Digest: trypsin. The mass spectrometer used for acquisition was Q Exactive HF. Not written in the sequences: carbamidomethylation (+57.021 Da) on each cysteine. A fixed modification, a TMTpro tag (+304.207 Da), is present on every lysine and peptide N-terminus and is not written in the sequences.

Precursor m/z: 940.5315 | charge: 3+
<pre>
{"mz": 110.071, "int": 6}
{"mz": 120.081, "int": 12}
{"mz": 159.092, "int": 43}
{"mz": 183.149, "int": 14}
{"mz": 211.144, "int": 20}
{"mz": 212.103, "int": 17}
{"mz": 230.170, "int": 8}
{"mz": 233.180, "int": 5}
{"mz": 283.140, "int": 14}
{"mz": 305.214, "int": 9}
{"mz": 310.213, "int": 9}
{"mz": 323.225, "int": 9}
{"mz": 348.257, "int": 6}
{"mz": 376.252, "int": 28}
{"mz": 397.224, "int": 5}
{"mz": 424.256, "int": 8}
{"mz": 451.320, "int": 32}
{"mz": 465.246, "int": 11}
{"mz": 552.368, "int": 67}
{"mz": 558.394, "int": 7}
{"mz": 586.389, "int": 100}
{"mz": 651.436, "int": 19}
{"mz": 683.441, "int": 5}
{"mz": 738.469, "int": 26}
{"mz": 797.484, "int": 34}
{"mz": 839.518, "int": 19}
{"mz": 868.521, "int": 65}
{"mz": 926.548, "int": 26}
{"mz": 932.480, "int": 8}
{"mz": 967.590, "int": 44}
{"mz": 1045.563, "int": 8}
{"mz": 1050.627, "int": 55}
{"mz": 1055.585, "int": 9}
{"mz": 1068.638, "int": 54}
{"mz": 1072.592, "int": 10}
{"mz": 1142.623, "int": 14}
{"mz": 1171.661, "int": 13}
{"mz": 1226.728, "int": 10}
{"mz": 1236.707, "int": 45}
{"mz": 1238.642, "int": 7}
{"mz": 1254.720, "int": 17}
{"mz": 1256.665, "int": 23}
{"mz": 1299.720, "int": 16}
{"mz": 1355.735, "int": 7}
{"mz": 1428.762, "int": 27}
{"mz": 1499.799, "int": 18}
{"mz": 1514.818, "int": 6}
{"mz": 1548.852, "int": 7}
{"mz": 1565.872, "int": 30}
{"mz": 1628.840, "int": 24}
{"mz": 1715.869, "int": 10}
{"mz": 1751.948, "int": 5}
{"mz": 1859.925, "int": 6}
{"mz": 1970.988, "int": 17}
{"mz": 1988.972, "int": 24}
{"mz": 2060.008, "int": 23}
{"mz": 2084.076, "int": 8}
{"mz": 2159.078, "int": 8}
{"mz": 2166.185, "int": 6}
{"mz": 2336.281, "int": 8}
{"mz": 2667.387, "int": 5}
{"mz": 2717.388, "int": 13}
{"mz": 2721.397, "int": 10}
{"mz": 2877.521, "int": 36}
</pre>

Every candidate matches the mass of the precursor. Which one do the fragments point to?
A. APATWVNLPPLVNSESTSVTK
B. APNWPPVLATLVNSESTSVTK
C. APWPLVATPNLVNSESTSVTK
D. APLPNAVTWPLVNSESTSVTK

APLPNAVTWPLVNSESTSVTK, choice D.

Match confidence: 99%
Interpreted peaks:
mz,ion
159.092,immonium W
183.149,int. PL-CO
211.144,int. PL
212.103,int. PN
283.140,int. PNA
305.214,whole tag
310.213,int. PLV
348.257,a1
376.252,b1
397.224,int. WPL
424.256,int. PLVN
451.320,y1
552.368,y2
558.394,a3
586.389,b3
651.436,y3
683.441,b4
738.469,y4
797.484,b5
839.518,y5
868.521,b6
926.548,y6
967.590,b7
1050.627,b8-H2O
1055.585,y7
1068.638,b8
1142.623,y8
1226.728,a9
1236.707,b9-H2O
1254.720,b9
1256.665,y9
1355.735,y10
1548.852,y12-NH3
1565.872,y12
1751.948,y13